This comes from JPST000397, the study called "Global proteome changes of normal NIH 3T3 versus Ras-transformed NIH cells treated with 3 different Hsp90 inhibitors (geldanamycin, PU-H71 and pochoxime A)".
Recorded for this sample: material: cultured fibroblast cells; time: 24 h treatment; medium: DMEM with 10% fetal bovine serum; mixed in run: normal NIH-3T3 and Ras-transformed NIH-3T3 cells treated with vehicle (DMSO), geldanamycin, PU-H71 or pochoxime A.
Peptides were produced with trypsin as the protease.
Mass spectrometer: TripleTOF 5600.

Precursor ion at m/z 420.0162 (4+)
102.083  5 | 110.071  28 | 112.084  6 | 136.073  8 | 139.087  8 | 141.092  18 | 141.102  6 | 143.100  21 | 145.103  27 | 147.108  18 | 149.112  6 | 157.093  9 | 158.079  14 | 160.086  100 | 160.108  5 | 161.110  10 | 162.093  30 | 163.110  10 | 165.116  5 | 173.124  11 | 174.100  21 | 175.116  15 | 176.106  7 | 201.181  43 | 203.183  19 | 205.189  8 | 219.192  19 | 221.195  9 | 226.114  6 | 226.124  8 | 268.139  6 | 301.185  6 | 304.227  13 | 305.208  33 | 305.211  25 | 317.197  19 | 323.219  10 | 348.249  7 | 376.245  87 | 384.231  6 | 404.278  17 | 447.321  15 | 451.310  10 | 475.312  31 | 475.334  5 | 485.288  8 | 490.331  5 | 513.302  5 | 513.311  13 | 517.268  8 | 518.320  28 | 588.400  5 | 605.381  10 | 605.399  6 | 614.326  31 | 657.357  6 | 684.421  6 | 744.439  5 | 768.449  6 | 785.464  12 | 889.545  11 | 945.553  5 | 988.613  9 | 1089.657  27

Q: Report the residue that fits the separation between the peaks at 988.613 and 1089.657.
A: A gap of 101.044 fits threonine (T), residue mass 101.048.

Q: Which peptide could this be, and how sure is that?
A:
  (itraq8)-AVITVQRPGK(itraq8)	0.99

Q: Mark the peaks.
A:
451.310: y1
605.399: y3
889.545: y5
988.613: y6
1089.657: y7
376.245: b1
475.312: b2
588.400: b3
348.249: a1
447.321: a2
384.231: internal-VQR
112.084: imm. R-17
305.211: tag ion

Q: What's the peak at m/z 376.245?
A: What appears at m/z 376.245 is b1, namely the first residue (A), charge 1+.

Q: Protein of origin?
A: Laminin subunit beta-1 (Lamb1, P02469), residues 627 to 636.